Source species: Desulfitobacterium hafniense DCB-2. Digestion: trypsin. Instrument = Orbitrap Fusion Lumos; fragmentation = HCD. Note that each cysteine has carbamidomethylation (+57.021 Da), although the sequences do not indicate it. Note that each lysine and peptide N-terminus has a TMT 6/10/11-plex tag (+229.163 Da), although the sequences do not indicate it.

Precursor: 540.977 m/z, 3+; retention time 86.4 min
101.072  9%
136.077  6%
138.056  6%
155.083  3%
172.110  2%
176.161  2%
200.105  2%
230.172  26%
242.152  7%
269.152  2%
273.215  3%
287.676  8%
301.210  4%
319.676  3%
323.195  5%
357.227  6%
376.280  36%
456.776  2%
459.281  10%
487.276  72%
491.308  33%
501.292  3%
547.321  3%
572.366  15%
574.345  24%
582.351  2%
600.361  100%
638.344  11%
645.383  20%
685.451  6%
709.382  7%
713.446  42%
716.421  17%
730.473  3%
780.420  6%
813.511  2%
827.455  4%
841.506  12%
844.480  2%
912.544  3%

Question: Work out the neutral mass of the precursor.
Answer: Mass (neutral) 1619.909 Da, computed as (m/z − 1.00728) × 3.

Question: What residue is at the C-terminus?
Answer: K, that is, lysine.

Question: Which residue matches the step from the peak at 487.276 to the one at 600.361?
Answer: The gap equals 113.085 and corresponds to leucine or isoleucine (L/I), which has a residue mass of 113.084.

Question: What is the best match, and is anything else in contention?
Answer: AGEILQAAM[+15.9949]DK (0.99)

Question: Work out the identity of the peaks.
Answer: y1 at 376.280, y2 at 491.308, y3 at 638.344, y3^2+ at 319.676, y4 at 709.382, y5 at 780.420, b1 at 301.210, b3 at 487.276, b4 at 600.361, b5 at 713.446, b6 at 841.506, b7 at 912.544, y3-64 at 574.345, y3-64^2+ at 287.676, y4-64 at 645.383, y5-64 at 716.421, y6-64 at 844.480, b4-18 at 582.351, a1 at 273.215, a3 at 459.281, a4 at 572.366, a5 at 685.451, a6 at 813.511, int. QA-28 at 172.110, int. QA at 200.105, int. LQ at 242.152, imm(Q) at 101.072, intact tag at 230.172